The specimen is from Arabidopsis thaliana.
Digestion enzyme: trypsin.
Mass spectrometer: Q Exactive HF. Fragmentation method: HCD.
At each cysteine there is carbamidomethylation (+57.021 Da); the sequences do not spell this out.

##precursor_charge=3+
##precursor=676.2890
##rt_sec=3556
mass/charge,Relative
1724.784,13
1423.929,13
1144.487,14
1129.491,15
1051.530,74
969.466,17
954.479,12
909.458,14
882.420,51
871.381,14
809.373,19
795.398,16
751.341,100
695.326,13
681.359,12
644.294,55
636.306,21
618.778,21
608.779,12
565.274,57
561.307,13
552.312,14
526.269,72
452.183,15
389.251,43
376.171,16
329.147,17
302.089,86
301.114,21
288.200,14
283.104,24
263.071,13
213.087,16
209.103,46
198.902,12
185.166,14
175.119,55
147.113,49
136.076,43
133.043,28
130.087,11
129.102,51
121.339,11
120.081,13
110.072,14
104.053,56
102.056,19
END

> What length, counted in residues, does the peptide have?
Number of residues: 17.

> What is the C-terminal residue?
Arginine (R).

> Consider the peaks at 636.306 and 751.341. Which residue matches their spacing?
The separation is 115.035, consistent with aspartate (D) at residue mass 115.027.

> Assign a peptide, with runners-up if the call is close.
AHQDLADM[+15.9949]CSSNEYTLR (confidence 99%)

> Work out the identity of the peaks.
102.056 imm E
104.053 imm M
110.072 imm H
133.043 imm C(cam)
136.076 imm Y
175.119 y1
209.103 b2
263.071 internal DM[+15.9949]
288.200 y2
376.171 b7++
389.251 y3
452.183 b4
552.312 y4
565.274 b5
636.306 b6
681.359 y5
751.341 b7
795.398 y6
882.420 y7
969.466 y8
1129.491 y9

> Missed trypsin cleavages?
The peptide contains none.

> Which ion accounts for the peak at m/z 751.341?
What appears at m/z 751.341 is b7, namely the first 7 residues (AHQDLAD), charge 1+.

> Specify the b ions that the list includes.
b2, b4, b5, b6 and b7.

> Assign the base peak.
m/z 751.341, ion b7, the first 7 residues (AHQDLAD), charge 1+.